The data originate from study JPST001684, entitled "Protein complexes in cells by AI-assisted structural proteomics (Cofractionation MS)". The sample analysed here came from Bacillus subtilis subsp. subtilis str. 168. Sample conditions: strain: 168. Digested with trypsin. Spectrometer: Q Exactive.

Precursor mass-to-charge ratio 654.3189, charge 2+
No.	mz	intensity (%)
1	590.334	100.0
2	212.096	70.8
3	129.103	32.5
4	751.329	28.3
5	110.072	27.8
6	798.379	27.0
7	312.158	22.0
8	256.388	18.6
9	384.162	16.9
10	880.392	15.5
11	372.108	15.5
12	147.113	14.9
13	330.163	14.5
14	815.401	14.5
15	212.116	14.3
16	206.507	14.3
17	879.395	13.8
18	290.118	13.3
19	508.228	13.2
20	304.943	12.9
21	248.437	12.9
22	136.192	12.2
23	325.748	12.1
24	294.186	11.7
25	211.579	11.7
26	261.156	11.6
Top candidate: ESIVQQM[Oxidation]QSNK (almost certain)
Modified residues: oxidation on M7 | Theoretical neutral mass: 1306.6187 Da | Mass error: +3.5 ppm | Matched intensity: 29% | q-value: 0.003 | Organism: Bacillus subtilis | Precursor neutral mass: 1306.623 Da | Stretches of unproven order: E1-I3, Q6-S9
Fragment matches: 147.113: y1; 261.156: y2; 751.329: y6; 879.395: y7; 330.163: b3; 129.103: y1-H2O; 815.401: y7-CH4SO; 312.158: b3-H2O; 880.392: y7 13C